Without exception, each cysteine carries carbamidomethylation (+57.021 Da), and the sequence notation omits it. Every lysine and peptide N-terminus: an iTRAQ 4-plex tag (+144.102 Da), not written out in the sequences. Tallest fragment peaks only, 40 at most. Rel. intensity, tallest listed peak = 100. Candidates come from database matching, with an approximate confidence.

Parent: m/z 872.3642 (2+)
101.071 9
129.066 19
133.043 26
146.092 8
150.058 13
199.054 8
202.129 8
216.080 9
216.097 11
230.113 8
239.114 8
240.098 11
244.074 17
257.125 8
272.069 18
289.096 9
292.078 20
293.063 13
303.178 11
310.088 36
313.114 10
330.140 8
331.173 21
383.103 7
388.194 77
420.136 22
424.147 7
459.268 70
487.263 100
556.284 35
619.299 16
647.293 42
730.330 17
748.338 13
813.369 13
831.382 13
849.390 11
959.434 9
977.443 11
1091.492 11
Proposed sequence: GEGVCTTQNSQQCM, probability 0.99
Modified residues: only the fixed ones | Calculated monoisotopic mass: 1742.7144 Da | Bond coverage: 11 of 13 | From protein: Acrosomal protein SP-10 (Acrv1, P50289) | Position in protein: 201-214 | Protein's organism: Mus musculus | Peptide ends: one end was not made by the enzyme
Identified fragments:
* 150.058 = y1 +M
* 310.088 = y2 +C
* 202.129 = b1 +G
* 331.173 = b2 +E
* 388.194 = b3 +G
* 487.263 = b4 +V
* 647.293 = b5 +C
* 748.338 = b6 +T
* 849.390 = b7 +T
* 977.443 = b8 +Q
* 1091.492 = b9 +N
* 292.078 = y2-H2O
* 420.136 = y3-H2O
* 730.330 = b6-H2O
* 831.382 = b7-H2O
* 959.434 = b8-H2O
* 303.178 = a2
* 459.268 = a4
* 619.299 = a5
* 216.097 = int. SQ
* 230.113 = int. TQ
* 257.125 = int. QQ
* 289.096 = int. QC
* 330.140 = int. QNS
* 101.071 = immonium Q
* 133.043 = immonium C(cam)

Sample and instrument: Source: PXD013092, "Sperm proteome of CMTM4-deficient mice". Sample: Mus musculus. Sample details: material: sperm; itraq mix: Cmtm4 knockout and wild type. The sample was digested using trypsin. For these measurements the instrument was Q Exactive.